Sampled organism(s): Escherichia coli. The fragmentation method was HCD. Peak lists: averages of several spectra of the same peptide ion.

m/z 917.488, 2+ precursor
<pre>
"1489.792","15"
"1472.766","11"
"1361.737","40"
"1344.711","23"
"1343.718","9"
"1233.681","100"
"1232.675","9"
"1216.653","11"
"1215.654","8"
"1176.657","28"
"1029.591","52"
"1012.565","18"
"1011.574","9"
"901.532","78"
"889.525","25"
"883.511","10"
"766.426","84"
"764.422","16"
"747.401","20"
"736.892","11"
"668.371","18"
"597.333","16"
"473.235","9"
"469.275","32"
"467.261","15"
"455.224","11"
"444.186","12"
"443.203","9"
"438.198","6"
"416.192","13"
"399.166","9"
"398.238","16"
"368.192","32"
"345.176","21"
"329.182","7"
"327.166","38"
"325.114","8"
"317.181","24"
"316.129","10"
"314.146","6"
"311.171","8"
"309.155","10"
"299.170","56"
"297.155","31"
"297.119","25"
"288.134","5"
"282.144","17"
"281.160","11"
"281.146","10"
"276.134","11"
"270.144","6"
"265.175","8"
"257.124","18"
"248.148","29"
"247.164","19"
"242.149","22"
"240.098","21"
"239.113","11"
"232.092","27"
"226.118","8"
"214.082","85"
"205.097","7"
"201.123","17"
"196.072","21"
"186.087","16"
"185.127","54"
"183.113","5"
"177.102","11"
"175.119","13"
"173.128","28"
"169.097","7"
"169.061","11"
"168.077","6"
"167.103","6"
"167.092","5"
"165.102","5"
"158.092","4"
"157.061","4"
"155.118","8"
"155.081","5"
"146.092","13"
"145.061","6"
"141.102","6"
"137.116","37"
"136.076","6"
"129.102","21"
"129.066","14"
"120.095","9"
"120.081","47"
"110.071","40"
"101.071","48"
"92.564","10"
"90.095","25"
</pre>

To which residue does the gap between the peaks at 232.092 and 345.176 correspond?
Peak-to-peak difference 113.084; matches leucine or isoleucine (L/I), residue mass 113.084.

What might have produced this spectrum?
GSSLQQGFQK(+8)PAQAVNR(+10) (99%)

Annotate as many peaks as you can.
101.07  imm. Q
120.08  imm. F
141.10  internal-PA-CO
145.06  b2
158.09  internal-QG-CO
169.10  internal-PA
173.13  internal-SL-CO
177.10  internal-GF-CO
183.11  internal-SL-H2O
185.13  y1
186.09  internal-QG
201.12  internal-SL
205.10  internal-GF
214.08  b3-H2O
232.09  b3
242.15  internal-LQ
257.12  internal-QQ
265.18  internal-QK(+8)
276.13  internal-FQ
281.16  y2-H2O
282.14  y2-NH3
297.16  internal-PAQ
299.17  y2
311.17  internal-SLQ-H2O
314.15  internal-QQG
317.18  a4
327.17  b4-H2O
329.18  internal-SLQ
345.18  b4
368.19  internal-PAQA
398.24  y3
455.22  b5-H2O
467.26  internal-PAQAV
469.28  y4
473.24  b5
597.33  y5
668.37  y6
736.89  y13-NH3 2+
901.53  y8
1012.57  y9-NH3
1029.59  y9
1176.66  y10
1216.65  y11-NH3
1233.68  y11
1344.71  y12-NH3
1361.74  y12
1472.77  y13-NH3
1489.79  y13